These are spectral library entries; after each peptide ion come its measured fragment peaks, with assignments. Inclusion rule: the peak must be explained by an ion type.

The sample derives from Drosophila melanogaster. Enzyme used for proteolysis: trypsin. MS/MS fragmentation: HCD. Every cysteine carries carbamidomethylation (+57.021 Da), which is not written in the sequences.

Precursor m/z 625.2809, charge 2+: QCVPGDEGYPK
101.07  20.3 a1
102.06  4.8 imm E
129.10  35.6 y1-H2O
130.09  5.6 y1-NH3
136.08  56.1 imm Y
147.11  17.3 y1
226.16  9.3 y2-H2O
244.17  47.2 y2
261.10  6.9 a2
270.11  15.1 int. PGD
271.09  21.9 b2-H2O
272.07  35.1 b2-NH3
289.10  27.4 b2
370.15  13.0 b3-H2O
388.17  13.5 b3
399.15  7.3 int. PGDE
431.70  10.6 y8²⁺
464.25  8.2 y4
593.29  14.5 y5
616.27  7.4 precursor-H2O²⁺
619.24  20.3 int. PGDEGY
639.26  9.2 b6-H2O
690.31  3.9 y6-H2O
765.34  12.2 y7
825.32  5.8 b8-H2O
862.40  100.0 y8
961.47  13.1 y9
988.38  9.4 b9-H2O
Conf.: very high, 99%

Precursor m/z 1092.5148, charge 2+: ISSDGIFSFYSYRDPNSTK
120.08  10.9 imm F
129.10  24.9 y1-H2O
136.08  12.9 imm Y
201.12  13.1 b2
432.21  15.9 y4-NH3
442.20  19.2 b5-H2O
460.21  27.1 b5
546.29  100.0 y5
817.42  17.7 y7
891.43  18.3 y15²⁺
1067.51  36.5 y9
1230.58  29.1 y10
1377.65  24.7 y11
1464.69  41.3 y12
1611.74  31.3 y13
1638.75  24.9 b14
Conf.: high, 90%

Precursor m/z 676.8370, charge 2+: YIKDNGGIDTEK
129.10  100.0 y1-H2O
130.09  21.6 y1-NH3
136.08  76.9 imm Y
147.11  44.5 y1
249.16  97.1 a2
258.15  8.9 y2-H2O
277.16  14.2 b2
346.13  25.4 int. DTE
357.21  12.5 int. IKD
377.20  14.1 y3
459.21  17.2 int. IDTE
520.28  9.8 b4
538.77  41.4 y10²⁺
595.31  12.0 y11²⁺
719.36  17.9 y7
833.40  32.9 y8
930.42  17.4 y9-H2O
948.43  65.1 y9
1076.53  64.8 y10
Conf.: high, 90%

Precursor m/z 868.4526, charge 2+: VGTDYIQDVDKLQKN
101.07  17.9 imm Q
129.10  95.7 a2
136.08  100.0 imm Y
157.10  17.1 b2
240.14  29.3 b3-H2O
244.13  17.5 y2-NH3
258.15  13.1 b3
261.16  65.0 y2
355.16  30.8 b4-H2O
373.17  29.7 b4
380.15  13.9 int. TDY
389.22  15.1 y3
437.17  15.1 int. GTDY
508.24  32.2 a5
518.23  18.7 b5-H2O
536.24  30.2 b5
621.33  15.7 a6
630.40  30.3 y5
631.31  12.4 b6-H2O
649.33  25.5 b6
745.42  11.9 y6
827.47  16.6 y7-NH3
844.49  26.5 y7
959.51  35.7 y8
1070.55  55.5 y9-NH3
1087.58  43.1 y9
1200.66  42.9 y10
1347.69  22.3 b12
1363.72  18.2 y11
1475.74  25.8 b13
Conf.: very high, 99%

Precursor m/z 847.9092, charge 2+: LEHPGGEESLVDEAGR
110.07  36.8 imm H
175.12  3.9 y1
212.10  14.5 int. PGG
215.14  2.7 a2
235.12  10.9 int. HP
267.11  7.6 int. EH
303.18  4.8 y3
362.18  11.8 b3-H2O
380.19  65.9 b3
432.22  14.0 y4
547.25  4.6 y5
658.31  13.4 y13²⁺
717.84  11.5 y14-H2O²⁺
726.84  14.6 y14²⁺
759.41  2.3 y7
975.47  3.3 y9
1161.54  6.9 y11
1218.57  17.6 y12
1263.59  3.0 b12
1297.61  3.1 y13-H2O
1315.62  100.0 y13
Conf.: very high, 99%